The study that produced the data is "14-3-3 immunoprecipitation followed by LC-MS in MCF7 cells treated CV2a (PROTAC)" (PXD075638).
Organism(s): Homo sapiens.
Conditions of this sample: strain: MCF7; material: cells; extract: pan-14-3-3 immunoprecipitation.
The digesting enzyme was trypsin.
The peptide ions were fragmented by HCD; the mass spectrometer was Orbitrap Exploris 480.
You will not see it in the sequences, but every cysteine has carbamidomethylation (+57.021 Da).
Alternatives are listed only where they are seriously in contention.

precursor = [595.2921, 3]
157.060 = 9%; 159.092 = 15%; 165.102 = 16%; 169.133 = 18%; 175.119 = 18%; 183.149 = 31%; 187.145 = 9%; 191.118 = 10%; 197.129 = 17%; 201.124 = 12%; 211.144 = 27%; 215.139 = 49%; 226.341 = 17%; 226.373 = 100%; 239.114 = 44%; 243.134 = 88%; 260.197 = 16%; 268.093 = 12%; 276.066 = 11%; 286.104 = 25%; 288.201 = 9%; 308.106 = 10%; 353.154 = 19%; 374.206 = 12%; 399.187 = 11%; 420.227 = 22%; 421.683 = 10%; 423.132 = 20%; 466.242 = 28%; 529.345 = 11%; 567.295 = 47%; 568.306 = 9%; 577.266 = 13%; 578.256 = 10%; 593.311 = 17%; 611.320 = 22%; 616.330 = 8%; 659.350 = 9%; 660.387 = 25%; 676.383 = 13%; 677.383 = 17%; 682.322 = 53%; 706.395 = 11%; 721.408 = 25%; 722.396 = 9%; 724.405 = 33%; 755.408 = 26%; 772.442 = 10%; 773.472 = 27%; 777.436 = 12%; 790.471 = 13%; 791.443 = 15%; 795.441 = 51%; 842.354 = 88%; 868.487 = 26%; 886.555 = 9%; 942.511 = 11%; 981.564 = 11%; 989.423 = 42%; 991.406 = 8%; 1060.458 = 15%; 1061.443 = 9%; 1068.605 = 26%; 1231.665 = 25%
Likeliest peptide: KTFFSLAFCDFCLK
Confidence: almost certain, 99%
PTMs: only the fixed ones; Formula: C84H122N18O21S2; Calculated mass: 1782.8473 Da; Mass error: +4.0 ppm; Explained intensity: 33%; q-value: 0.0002; Protein match: Serine/threonine-protein kinase A-Raf (ARAF, P10398); Residues: 104-117; Protein's organism: Homo sapiens; Stretches of unproven order: K1-S5, L13-K14
Peaks accounted for: 260.197 [y2+], 420.227 [y3+], 567.295 [y4+], 682.322 [y5+], 842.354 [y6+], 421.683 [y6++], 989.423 [y7+], 1060.458 [y8+], 611.320 [b5+], 724.405 [b6+], 795.441 [b7+], 942.511 [b8+], 593.311 [b5-H2O+], 706.395 [b6-H2O+], 777.436 [b7-H2O+], 423.132 [int FCD]
Probably co-isolated: IEVPLYSLLEQTHLK, charge 3, m/z 595.01; its peaks: 243.134 [b2+], 755.408 [y6+], 868.487 [y7+], 1068.605 [y9+], 1231.665 [y10+]